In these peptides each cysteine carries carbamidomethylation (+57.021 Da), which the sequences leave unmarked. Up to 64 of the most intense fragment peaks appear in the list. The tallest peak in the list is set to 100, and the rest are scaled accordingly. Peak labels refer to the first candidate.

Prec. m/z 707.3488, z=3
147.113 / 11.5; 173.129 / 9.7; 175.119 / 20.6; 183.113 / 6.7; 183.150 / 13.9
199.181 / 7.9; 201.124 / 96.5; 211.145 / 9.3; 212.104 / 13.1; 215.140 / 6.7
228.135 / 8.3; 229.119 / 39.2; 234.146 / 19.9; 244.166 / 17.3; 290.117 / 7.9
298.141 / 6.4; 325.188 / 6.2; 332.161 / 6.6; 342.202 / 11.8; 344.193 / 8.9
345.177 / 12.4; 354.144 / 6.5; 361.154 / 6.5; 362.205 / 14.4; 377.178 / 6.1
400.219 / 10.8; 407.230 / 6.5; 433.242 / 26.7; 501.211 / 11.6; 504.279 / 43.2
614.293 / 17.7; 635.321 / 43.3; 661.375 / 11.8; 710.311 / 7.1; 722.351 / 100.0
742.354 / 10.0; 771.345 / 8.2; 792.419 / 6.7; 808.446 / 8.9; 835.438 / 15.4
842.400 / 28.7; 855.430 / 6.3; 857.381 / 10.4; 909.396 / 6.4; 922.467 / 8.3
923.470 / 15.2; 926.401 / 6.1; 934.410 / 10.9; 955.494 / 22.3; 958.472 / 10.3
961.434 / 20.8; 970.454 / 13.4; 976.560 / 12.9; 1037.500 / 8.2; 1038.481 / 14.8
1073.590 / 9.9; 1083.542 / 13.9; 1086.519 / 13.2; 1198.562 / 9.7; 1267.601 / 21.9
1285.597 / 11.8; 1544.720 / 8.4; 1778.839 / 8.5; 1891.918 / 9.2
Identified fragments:
147.113	y1 +K
234.146	y2 +S
362.205	y3 +Q
433.242	y4 +A
504.279	y5 +A
635.321	y6 +M
722.351	y7 +S
835.438	y8 +L
922.467	y9 +S
1037.500	y10 +D
1544.720	y14
1778.839	y16 +FS
1891.918	y17 +I
229.119	b2 +DI
342.202	b3 +I
842.400	b7
955.494	b8 +L
1083.542	b9 +Q
1198.562	b10 +D
1285.597	b11 +S
344.193	y3-H2O
345.177	y3-NH3
1267.601	b11-H2O
201.124	a2
290.117	int(SMA)
354.144	int(SHE)
361.154	int(SMAA)
501.211	int(FSHE)
Ranking:
* DIIFSHELQDSLSMAAQSK, probability 99%
Elemental formula: C91H146N24O32S
Mass error: -0.5 ppm
Intensity explained: 62%
Bond coverage: 15 of 18
From protein: Band 7 domain-containing protein (SMACR_08263, A0A8S8ZQP6)
Protein positions: 237-255
Observed mass: 2119.025 Da
Residues whose order the peaks leave open: D1-I2, F4-S5, H6-E7

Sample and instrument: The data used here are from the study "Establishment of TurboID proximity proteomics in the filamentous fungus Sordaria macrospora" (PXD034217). The sample under study is from Sordaria macrospora. The digest was prepared with trypsin. Mass spectrometer: Q Exactive HF. Peaks come from MaxQuant's processed lists, in which most multiply charged fragments are given as 1+.